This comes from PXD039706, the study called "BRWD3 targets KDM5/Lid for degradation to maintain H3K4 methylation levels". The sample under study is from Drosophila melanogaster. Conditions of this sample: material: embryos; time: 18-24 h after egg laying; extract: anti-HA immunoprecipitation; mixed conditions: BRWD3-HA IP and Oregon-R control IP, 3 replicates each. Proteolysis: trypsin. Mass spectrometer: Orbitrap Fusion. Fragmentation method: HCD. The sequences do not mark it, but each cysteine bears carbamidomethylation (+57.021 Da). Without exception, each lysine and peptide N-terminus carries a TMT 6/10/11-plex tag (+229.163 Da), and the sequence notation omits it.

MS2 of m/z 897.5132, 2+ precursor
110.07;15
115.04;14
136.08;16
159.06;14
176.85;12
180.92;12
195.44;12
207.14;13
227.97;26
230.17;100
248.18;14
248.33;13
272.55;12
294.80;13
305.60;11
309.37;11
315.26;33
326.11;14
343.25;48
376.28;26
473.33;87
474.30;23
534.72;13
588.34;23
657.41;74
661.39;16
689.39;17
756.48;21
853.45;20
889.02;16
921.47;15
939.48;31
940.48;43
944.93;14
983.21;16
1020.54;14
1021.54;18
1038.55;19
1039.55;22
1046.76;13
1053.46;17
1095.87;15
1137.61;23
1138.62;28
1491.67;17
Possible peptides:
1) IMNTYSVVPSPK - 99%
Modifications: only the fixed ones
Chemical formula: C76[13C]8H138N16[15N]2O22S
Calculated monoisotopic mass: 1793.0163 Da
Error: -2.5 ppm
Share of listed intensity explained: 63%
Backbone bonds with an ion: 9 of 11
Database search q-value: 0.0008
Precursor neutral mass: 1793.012 Da
Order not fixed by the main ion series: Y5-S6, P9-S10
Marked peaks: Imm-Y = 136.08; cleaved tag = 230.17; a1 = 315.26; b1 = 343.25; y1 = 376.28; y2 = 473.33; b2 = 474.30; b3 = 588.34; y4 = 657.41; a4 = 661.39; b4 = 689.39; y5 = 756.48; b6-H2O = 921.47; b6 = 939.48; b7-H2O = 1020.54; b7-H2O isotope = 1021.54; b7 = 1038.55; b7 isotope = 1039.55; b8 = 1137.61; b8 isotope = 1138.62